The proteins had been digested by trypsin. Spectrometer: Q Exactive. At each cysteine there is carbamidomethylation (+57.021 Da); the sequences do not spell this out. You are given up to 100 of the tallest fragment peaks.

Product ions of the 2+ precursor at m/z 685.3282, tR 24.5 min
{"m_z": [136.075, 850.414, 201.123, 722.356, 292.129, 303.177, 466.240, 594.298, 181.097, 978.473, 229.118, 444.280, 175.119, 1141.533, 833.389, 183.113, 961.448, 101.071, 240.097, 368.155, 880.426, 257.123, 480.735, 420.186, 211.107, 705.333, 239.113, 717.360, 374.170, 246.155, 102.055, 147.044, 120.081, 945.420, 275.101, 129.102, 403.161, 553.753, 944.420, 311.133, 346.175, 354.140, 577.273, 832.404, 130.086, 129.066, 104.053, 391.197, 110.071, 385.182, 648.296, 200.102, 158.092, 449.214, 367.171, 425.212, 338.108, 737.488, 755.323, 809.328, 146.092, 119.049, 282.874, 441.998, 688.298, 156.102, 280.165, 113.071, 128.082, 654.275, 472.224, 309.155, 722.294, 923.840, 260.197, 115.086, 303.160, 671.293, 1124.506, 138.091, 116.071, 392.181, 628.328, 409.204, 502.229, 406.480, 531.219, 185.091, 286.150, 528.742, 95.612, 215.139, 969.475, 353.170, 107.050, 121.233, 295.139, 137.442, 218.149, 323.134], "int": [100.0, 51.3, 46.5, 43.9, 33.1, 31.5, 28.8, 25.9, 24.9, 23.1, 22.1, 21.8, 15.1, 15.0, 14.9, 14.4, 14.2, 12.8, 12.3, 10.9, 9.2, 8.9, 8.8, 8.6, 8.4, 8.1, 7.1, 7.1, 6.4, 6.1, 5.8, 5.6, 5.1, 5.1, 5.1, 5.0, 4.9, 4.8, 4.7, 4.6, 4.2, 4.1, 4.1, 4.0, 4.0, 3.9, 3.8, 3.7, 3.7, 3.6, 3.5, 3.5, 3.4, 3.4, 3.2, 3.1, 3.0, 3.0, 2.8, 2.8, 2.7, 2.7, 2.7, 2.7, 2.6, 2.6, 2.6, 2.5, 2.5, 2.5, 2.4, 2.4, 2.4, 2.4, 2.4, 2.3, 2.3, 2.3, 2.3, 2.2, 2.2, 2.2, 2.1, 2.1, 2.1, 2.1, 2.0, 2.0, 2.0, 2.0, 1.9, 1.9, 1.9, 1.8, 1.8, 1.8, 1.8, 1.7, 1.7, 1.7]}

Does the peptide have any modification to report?
No reportable modification.

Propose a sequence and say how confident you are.
- EVYQQQQYGAR (99%)

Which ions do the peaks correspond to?
y1 175.12; y2 246.16; y3 303.18; y4 466.24; y5 594.30; y6 722.36; y7 850.41; y8 978.47; y9 1141.53; b2 229.12; b3 392.18; b5 648.30; b9 1124.51; y1-NH3 158.09; y3-NH3 286.15; y4-NH3 449.21; y5-NH3 577.27; y6-NH3 705.33; y6-NH3^2 353.17; y7-NH3 833.39; y8-NH3 961.45; b2-H2O 211.11; b3-H2O 374.17; b4-H2O 502.23; a1 102.06; a2 201.12; internal-GA 129.07; internal-QQ 257.12; internal-YQ 292.13; internal-QQQ 385.18; internal-VYQ 391.20; internal-YQQ 420.19; Imm-Q 101.07; Imm-Y 136.08

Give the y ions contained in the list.
y1, y2, y3, y4, y5, y6, y7, y8 and y9.

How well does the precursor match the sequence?
The m/z calculates to 685.3284, so the error is -0.3 ppm.

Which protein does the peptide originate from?
Heterogeneous nuclear ribonucleoprotein A/B (HNRNPAB, A0A671VDB1), residues 235 to 245.

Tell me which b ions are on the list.
b2, b3, b5 and b9.